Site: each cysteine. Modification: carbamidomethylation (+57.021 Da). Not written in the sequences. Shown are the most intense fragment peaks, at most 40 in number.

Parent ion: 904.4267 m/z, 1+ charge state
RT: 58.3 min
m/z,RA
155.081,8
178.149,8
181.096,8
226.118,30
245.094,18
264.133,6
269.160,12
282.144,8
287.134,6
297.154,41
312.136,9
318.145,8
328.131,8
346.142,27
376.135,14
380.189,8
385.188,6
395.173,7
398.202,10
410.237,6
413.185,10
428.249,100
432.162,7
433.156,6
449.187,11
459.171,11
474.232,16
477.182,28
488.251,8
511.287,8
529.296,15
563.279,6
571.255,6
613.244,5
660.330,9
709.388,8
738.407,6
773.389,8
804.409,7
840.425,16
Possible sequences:
1. M(+15.99)PMTPGAAL - more likely than not, 75%
2. MPM(+15.99)TPGAAL - less likely, 15%
These differ only in where the modification sits.
Fragment annotation for the leading candidate:
y5	428.249
y6	529.296
y7	660.330
b2	245.094
b3	376.135
b4	477.182
y6-H2O	511.287
b2-CH4SO	181.096
b3-CH4SO	312.136
b4-CH4SO	413.185
b4-H2O	459.171
b6-H2O	613.244
a4	449.187
prec-CH4SO	840.425
internal-PGA	226.118
internal-PGAA	297.154

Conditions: Sample conditions: organism: Homo sapiens infected with Mycobacterium bovis BCG; strain: THP-1; material: macrophage-like cells (PMA-differentiated); treatment: infection with BCG-GFP; extract: HLA class I-bound peptides (W6/32 immunoprecipitation); fraction: pooled odd HPLC fractions. No enzymatic digestion preceded the measurement of these peptides. The instrument in this experiment was Orbitrap Fusion Lumos.